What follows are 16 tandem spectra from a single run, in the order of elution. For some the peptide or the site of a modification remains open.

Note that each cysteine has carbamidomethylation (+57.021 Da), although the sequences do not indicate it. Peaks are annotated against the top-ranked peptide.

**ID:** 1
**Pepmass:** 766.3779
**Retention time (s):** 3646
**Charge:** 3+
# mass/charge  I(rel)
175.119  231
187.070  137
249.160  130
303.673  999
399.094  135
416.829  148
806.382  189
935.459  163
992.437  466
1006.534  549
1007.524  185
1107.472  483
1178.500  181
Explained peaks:
175.119  y1
806.382  y7
992.437  y9
1107.472  y10
1178.500  y11
1006.534  b10
187.070  int(DA)
Suggested sequence: IIAHSVQDAALADGEGCLSVDR
Assignment confidence: highly likely, 90%

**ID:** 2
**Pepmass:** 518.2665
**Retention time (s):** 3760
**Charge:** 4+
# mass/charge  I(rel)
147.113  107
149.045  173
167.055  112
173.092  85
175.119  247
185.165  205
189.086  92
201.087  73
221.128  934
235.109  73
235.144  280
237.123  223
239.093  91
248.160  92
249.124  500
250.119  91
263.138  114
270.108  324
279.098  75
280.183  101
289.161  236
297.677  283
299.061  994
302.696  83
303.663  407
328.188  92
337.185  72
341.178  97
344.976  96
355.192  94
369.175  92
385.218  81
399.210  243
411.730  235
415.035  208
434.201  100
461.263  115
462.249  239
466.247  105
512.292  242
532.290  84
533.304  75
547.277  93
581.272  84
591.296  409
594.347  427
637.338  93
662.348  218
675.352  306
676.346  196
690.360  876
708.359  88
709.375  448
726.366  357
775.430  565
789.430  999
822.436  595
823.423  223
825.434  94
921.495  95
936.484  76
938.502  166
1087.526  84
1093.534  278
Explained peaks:
147.113  y1
248.160  y2
385.218  y3
532.290  y4
726.366  y6
825.434  y7
1087.526  y9
708.359  y6-H2O
Suggested sequence: LKNYLSTYDFVGHFHTK
Assignment confidence: highly likely, 90%

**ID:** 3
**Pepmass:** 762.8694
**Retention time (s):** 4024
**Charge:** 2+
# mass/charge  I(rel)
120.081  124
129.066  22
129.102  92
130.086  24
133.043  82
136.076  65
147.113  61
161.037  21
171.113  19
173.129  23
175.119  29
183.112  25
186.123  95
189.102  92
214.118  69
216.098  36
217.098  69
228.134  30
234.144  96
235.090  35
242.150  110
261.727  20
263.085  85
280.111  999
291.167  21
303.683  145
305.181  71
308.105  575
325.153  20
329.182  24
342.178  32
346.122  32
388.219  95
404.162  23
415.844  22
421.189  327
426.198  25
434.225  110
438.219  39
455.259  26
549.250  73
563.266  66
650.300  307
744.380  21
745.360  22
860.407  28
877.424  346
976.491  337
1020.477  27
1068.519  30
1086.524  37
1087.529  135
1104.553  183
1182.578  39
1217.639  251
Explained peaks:
147.113  y1
234.144  y2
305.181  y3
434.225  y4
563.266  y5
650.300  y6
877.424  y8
976.491  y9
1104.553  y10
1217.639  y11
308.105  b2
421.189  b3
549.250  b4
129.102  y1-H2O
130.086  y1-NH3
860.407  y8-NH3
1087.529  y10-NH3
133.043  a1
280.111  a2
186.123  int(VN-CO)
214.118  int(VN)
228.134  int(QV)
242.150  int(LQ)
342.178  int(QVN)
346.122  int(SEE)
455.259  int(LQVN)
120.081  immonium F
Suggested sequence: CFLQVNISEEASK
Assignment confidence: almost certain, 99%

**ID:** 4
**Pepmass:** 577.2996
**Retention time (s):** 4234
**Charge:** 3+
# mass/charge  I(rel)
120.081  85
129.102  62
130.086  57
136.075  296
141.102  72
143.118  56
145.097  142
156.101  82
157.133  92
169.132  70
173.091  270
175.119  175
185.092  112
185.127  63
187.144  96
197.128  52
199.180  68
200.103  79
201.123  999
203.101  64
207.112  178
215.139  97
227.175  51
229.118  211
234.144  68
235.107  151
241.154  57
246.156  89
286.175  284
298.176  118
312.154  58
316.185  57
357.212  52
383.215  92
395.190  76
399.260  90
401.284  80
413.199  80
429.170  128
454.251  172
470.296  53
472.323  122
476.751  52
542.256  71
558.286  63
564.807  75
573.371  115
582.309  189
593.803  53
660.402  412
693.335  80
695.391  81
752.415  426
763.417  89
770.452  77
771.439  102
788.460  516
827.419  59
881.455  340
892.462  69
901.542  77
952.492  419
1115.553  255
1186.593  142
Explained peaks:
175.119  y1
246.156  y2
383.215  y3
454.251  y4
582.309  y5
695.391  y6
752.415  y7
881.455  y8
952.492  y9
476.751  y9++
1115.553  y10
558.286  y10++
1186.593  y11
593.803  y11++
229.118  b2
312.154  b3-H2O
413.199  b4-H2O
201.123  a2
157.133  int(LA-CO)
185.092  int(TT-H2O)
185.127  int(LA)
187.144  int(IT-CO)
197.128  int(IT-H2O)
200.103  int(QA)
203.101  int(TT)
207.112  int(AY-CO)
215.139  int(IT)
235.107  int(AY)
298.176  int(ITT-H2O)
316.185  int(ITT)
136.075  immonium Y
Suggested sequence: DITTLAYAEGLQAHAR
Assignment confidence: almost certain, 99%
Further peaks fit a co-eluting peptide: TAIIAQNDIQSTALIR/3 at m/z 576.66, with b2 173.091, b3 286.175, b4 399.260, y3 401.284, b5 470.296, y4 472.323, y5 573.371, y6 660.402, y7 788.460, b8 827.419, y8 901.542

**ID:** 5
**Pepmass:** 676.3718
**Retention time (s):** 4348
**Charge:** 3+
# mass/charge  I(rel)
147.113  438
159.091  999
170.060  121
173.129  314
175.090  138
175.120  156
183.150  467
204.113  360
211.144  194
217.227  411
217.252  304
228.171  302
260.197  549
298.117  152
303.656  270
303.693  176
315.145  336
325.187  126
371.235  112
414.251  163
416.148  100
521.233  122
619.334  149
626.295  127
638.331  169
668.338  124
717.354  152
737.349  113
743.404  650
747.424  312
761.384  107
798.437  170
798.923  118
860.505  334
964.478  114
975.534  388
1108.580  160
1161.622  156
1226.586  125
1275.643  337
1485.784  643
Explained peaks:
147.113  y1
260.197  y2
619.334  y5
747.424  y6
860.505  y7
975.534  y8
1161.622  y9
1275.643  y10
638.331  y10++
1485.784  y12
743.404  y12++
228.171  b2
414.251  b3
371.235  y3-H2O
798.437  y13-H2O++
798.923  y13-NH3++
211.144  b2-NH3
315.145  int(WQ)
325.187  int(PIN)
626.295  int(PINWD)
159.091  immonium W
Suggested sequence: VKWQPINWDLKETELK
Assignment confidence: almost certain, 99%

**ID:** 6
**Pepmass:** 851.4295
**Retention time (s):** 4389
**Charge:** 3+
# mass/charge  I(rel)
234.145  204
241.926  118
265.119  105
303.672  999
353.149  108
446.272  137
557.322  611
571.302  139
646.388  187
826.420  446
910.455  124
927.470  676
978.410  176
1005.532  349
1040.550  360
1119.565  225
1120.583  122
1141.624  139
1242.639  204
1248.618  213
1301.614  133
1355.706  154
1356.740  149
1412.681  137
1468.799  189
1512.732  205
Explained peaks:
446.272  y4
646.388  y6
1005.532  y9
1119.565  y10
1248.618  y11
1512.732  y13
557.322  b5
826.420  b8
927.470  b9
1040.550  b10
571.302  b11++
910.455  b9-NH3
265.119  int(TY)
Suggested sequence: RVIGMPGDTITYENDMLSINGKK
Assignment confidence: highly likely, 90%

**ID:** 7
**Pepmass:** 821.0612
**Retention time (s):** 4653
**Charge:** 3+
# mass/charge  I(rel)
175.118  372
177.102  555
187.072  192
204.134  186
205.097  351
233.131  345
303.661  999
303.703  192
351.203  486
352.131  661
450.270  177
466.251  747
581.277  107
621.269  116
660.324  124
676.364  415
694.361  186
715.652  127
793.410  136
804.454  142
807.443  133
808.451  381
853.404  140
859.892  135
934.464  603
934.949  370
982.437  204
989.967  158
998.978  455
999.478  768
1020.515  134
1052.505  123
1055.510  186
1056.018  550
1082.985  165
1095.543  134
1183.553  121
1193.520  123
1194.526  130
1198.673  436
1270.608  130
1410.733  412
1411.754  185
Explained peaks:
204.134  y2
351.203  y3
450.270  y4
676.364  y6
804.454  y7
934.464  y16++
998.978  y17++
1055.510  y18++
205.097  b2
352.131  b3
989.967  y17-H2O++
1194.526  b11-CH4SO
177.102  a2
999.478  y17++ M+1
Suggested sequence: GFM[Oxidation]IESYLEDGRQDKPEVFGK
Assignment confidence: highly likely, 90%

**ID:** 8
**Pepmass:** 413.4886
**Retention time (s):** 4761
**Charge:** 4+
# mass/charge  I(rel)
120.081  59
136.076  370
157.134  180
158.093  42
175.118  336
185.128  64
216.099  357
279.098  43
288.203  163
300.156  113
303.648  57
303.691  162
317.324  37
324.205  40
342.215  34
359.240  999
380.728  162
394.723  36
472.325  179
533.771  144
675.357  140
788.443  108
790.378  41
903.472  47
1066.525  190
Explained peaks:
175.118  y1
288.203  y2
359.240  y3
472.325  y4
675.357  b5
788.443  b6
394.723  b6++
1066.525  b8
533.771  b8++
158.093  y1-NH3
342.215  y3-NH3
157.134  int(IA-CO)
185.128  int(IA)
279.098  int(YD)
120.081  immonium F
136.076  immonium Y
Suggested sequence: KRFDQIYDLIAIR
Assignment confidence: almost certain, 99%

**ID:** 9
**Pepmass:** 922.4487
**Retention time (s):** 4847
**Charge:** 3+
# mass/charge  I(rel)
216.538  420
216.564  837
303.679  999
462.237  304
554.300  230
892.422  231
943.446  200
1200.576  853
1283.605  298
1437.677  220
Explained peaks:
554.300  y5
943.446  y8
1283.605  y23++
462.237  b4
Suggested sequence: KAFDAAVDRLASLAYDDQCTPANPR
Assignment confidence: about even, 60%
Other contenders: anything else - about even, 40%

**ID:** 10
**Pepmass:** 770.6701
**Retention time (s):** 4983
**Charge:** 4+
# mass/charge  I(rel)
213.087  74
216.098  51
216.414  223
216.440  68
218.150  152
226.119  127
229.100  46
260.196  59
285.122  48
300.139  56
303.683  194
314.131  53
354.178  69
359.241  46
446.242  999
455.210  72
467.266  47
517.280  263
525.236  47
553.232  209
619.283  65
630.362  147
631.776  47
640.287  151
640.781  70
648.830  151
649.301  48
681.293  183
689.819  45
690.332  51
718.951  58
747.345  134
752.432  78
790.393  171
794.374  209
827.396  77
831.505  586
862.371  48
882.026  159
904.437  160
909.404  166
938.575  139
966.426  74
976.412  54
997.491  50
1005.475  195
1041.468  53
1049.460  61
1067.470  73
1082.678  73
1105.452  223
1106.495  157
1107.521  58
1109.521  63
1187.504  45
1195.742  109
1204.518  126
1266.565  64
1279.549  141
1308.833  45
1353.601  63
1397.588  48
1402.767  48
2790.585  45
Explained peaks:
260.196  y2
1082.678  y10
1195.742  y11
1308.833  y12
718.951  y13++
831.505  y15++
882.026  y16++
938.575  y17++
619.283  b5
747.345  b6
862.371  b7
976.412  b8
1105.452  b9
553.232  b9++
1204.518  b10
1187.504  b10-NH3
354.178  int(PQQ)
Suggested sequence: ERM[Oxidation]SVQDNEVLTPQQIINIRPVTAAIK
Assignment confidence: almost certain, 99%

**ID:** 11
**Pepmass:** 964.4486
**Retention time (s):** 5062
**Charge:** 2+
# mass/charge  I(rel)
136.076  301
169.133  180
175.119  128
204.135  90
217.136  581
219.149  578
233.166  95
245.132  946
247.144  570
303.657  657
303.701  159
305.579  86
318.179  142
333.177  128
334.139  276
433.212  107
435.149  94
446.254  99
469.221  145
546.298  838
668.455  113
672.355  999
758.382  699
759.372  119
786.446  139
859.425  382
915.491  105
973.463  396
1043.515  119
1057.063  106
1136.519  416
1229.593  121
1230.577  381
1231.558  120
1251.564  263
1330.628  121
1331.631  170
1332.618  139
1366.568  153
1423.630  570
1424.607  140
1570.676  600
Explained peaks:
175.119  y1
546.298  y5
758.382  y7
859.425  y8
973.463  y9
1136.519  y10
1251.564  y11
1366.568  y12
1423.630  y13
1570.676  y14
245.132  b2
217.136  a2
318.179  int(IFG)
435.149  int(FGDD)
136.076  immonium Y
Suggested sequence: IMIFGDDYNTPDGTNVR
Assignment confidence: almost certain, 99%

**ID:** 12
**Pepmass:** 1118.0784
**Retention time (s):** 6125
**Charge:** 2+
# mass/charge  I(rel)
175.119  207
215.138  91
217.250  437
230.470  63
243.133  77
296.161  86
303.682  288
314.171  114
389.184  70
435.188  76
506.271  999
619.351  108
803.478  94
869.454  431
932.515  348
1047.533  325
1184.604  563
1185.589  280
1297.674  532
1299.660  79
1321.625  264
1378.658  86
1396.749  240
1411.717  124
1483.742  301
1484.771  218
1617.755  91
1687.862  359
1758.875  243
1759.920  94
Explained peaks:
175.119  y1
506.271  y4
619.351  y5
803.478  y7
932.515  y8
1047.533  y9
1184.604  y10
1297.674  y11
1396.749  y12
1687.862  y15
243.133  b2
314.171  b3
296.161  b3-H2O
215.138  a2
Suggested sequence: ELAYAGFSVLHDEALIPAYR
Assignment confidence: almost certain, 99%

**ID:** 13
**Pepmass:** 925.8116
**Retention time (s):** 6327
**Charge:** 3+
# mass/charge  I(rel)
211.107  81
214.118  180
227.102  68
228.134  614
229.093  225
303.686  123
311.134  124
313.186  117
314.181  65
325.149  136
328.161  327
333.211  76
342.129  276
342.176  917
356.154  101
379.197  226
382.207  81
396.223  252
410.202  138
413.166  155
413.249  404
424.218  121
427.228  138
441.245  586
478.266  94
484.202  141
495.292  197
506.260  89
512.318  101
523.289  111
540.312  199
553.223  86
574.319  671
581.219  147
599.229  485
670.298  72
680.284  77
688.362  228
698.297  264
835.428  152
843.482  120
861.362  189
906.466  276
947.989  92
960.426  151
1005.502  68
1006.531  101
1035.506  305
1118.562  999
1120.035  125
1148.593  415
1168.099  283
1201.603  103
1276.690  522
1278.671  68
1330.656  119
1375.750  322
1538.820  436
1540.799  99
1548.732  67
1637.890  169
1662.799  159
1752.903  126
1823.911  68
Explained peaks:
333.211  y3
574.319  y6
688.362  y7
835.428  y8
906.466  y9
1035.506  y10
1148.593  y11
1276.690  y12
1375.750  y13
1538.820  y14
1637.890  y15
1752.903  y16
947.989  y18++
1005.502  y19++
1118.562  y21++
1168.099  y22++
228.134  b2
342.176  b3
441.245  b4
540.312  b5
211.107  b2-NH3
325.149  b3-NH3
424.218  b4-NH3
523.289  b5-NH3
314.181  a3
413.249  a4
512.318  a5
214.118  int(NV)
227.102  int(PE)
229.093  int(NN)
313.186  int(NVV)
328.161  int(NNV)
342.129  int(PED)
356.154  int(NPGS)
413.166  int(PEDA)
427.228  int(NNVV)
484.202  int(PEDAA)
599.229  int(PEDAAD)
Suggested sequence: LNNVVPEDAADVYVKLEAFNPGSSVK
Assignment confidence: almost certain, 99%

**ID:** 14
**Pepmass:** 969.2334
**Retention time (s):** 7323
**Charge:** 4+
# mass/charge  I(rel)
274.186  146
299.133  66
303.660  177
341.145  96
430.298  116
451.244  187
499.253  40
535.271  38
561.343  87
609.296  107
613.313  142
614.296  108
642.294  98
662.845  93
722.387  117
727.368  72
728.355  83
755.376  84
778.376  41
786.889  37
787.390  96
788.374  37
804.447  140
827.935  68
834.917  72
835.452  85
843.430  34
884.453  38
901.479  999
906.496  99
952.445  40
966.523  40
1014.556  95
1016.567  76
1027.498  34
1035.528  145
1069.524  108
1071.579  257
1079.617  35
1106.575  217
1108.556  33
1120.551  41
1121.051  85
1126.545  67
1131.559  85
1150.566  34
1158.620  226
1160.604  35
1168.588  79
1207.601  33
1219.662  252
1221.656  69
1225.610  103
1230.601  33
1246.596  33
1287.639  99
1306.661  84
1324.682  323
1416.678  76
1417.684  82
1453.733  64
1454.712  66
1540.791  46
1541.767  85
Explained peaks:
430.298  y4
561.343  y5
901.479  y8
451.244  y8++
1014.556  y9
1071.579  y10
1158.620  y11
1287.639  y12
1416.678  y13
1126.545  y22++
1069.524  b9
535.271  b9++
1168.588  b10
1225.610  b11
613.313  b11++
1324.682  b12
662.845  b12++
728.355  b21+++
1120.551  b22++
787.390  y7-NH3
884.453  y8-NH3
952.445  b8-H2O
1150.566  b10-H2O
1207.601  b11-H2O
1306.661  b12-H2O
299.133  int(PNS)
341.145  int(PNE)
1121.051  b22++ M+1
1417.684  y13 M+1
Suggested sequence: EFKHEADIVVGVPNSSLSAAMGFAEESGLPNEMGLIK
Assignment confidence: highly likely, 90%

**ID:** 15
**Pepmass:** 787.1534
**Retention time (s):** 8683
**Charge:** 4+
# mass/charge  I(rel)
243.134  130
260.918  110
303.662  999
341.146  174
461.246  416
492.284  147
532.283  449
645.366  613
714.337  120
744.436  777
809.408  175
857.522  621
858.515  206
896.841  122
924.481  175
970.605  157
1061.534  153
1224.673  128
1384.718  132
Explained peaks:
461.246  y4
532.283  y5
645.366  y6
744.436  y7
857.522  y8
970.605  y9
714.337  b6
341.146  b3-H2O
809.408  b7-H2O
243.134  int(IE)
Suggested sequence: EQTLNQLLIEMDGFEGNENIIVIAATNR
Assignment confidence: highly likely, 90%

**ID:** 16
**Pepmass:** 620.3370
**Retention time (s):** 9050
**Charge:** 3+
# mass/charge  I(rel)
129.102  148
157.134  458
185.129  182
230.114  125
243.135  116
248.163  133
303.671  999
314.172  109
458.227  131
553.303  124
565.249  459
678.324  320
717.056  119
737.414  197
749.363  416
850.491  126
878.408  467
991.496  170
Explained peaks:
248.163  y2
565.249  y5
678.324  y6
749.363  y7
878.408  y8
991.496  y9
185.129  b2
129.102  y1-H2O
737.414  b8-H2O
850.491  b9-H2O
157.134  a2
230.114  int(TGA)
243.135  int(IE)
314.172  int(IEA)
Suggested sequence: ALTGAIDILIEALSDDTK
Assignment confidence: highly likely, 90%

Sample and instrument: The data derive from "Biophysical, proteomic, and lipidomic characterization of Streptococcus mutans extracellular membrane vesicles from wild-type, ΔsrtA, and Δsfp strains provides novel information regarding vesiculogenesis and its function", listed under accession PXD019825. The sample is from Streptococcus mutans serotype C. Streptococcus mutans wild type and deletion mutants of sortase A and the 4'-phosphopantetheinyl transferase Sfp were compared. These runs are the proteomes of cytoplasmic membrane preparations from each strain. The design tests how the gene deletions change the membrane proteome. Experimental condition: material: cytoplasmic membrane; medium: Terleckyj defined medium; genotype: wild type. Cleaved with trypsin. Tandem mass spectra were obtained on Q Exactive HF.